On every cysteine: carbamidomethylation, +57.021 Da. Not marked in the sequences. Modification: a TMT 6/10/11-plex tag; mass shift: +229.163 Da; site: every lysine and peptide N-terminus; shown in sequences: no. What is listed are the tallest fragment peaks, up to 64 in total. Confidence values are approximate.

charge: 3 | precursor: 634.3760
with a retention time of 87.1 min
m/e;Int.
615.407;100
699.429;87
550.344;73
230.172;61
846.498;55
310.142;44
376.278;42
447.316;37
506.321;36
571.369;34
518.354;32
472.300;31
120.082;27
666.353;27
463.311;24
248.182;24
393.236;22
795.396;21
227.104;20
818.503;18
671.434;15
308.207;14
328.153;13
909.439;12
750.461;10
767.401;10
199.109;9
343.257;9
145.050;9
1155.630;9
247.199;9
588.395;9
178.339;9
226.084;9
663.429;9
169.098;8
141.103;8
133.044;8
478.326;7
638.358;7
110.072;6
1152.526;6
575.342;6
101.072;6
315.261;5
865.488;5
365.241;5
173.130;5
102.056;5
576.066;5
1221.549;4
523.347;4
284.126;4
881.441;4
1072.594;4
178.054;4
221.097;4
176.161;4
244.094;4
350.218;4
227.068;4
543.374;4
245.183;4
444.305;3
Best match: IEVQFPETLPAAK (very high)
Mods: only the fixed ones | Formula: C83[13C]8H147N17[15N]2O24 | Calculated monoisotopic mass: 1900.1075 Da | Explained intensity: 63% | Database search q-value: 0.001 | Protein match: Contactin-3 (CNTN3, Q9P232) | Organism: Homo sapiens
Peak assignments: y1 at 376.278; y2 at 447.316; y3 at 518.354; y4 at 615.407; y4 2+ at 308.207; b1 at 343.257; b2 at 472.300; b3 at 571.369; b4 at 699.429; b5 at 846.498; b7 at 1072.594; b8-H2O at 1155.630; a1 at 315.261; a2 at 444.305; a3 at 543.374; a4 at 671.434; a5 at 818.503; internal PA-CO at 141.103; internal PA at 169.098; internal PE-CO at 199.109; internal PE at 227.104; internal PET-H2O at 310.142; internal PET at 328.153; immonium Q at 101.072; immonium E at 102.056; immonium F at 120.082; cleaved tag at 230.172

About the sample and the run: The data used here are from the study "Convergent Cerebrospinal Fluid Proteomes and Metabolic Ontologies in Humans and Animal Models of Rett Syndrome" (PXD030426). The study covers Homo sapiens and Rattus norvegicus. The enzyme used for digestion was trypsin. Data were collected with HCD fragmentation on Orbitrap Fusion Lumos.